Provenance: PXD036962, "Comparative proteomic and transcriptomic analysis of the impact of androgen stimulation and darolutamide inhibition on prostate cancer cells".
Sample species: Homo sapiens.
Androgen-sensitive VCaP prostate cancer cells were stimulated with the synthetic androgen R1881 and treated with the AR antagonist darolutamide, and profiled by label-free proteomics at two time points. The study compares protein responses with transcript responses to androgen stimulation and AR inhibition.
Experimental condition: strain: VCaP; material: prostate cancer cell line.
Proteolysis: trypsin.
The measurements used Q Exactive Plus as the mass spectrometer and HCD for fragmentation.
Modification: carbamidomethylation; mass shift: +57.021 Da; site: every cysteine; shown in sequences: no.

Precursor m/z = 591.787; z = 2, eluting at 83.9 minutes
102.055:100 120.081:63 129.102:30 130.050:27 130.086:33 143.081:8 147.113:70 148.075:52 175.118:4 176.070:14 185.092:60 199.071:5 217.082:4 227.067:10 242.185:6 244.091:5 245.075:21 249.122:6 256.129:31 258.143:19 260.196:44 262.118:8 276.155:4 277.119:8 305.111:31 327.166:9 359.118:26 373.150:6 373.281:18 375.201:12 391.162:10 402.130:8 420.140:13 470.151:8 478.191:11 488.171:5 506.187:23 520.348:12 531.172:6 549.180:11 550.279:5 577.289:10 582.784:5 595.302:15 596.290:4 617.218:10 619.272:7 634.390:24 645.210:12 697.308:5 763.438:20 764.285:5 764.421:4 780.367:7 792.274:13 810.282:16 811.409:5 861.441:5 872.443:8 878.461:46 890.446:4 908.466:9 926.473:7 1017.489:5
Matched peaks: 147.113 (y1 +K) | 260.196 (y2 +L) | 373.281 (y3 +I) | 520.348 (y4 +F) | 634.390 (y5 +N) | 763.438 (y6 +E) | 878.461 (y7 +D) | 176.070 (b1 +[+27.9949]-F) | 305.111 (b2 +E) | 420.140 (b3 +D) | 549.180 (b4 +E) | 810.282 (b6 +NF) | 129.102 (y1-H2O) | 130.086 (y1-NH3) | 242.185 (y2-H2O) | 861.441 (y7-NH3) | 402.130 (b3-H2O) | 531.172 (b4-H2O) | 645.210 (b5-H2O) | 792.274 (b6-H2O) | 148.075 (a1) | 277.119 (a2) | 582.784 (prec-H2O++) | 217.082 (int(ED-CO)) | 227.067 (int(ED-H2O)) | 244.091 (int(EN)) | 245.075 (int(ED)) | 262.118 (int(NF)) | 359.118 (int(DEN)) | 373.150 (int(ENF-H2O)) | 375.201 (int(NFI)) | 391.162 (int(ENF)) | 506.187 (int(DENF)) | 102.055 (immonium E) | 120.081 (immonium F)
Proposed sequence: [+27.9949]-FEDENFILK, 0.80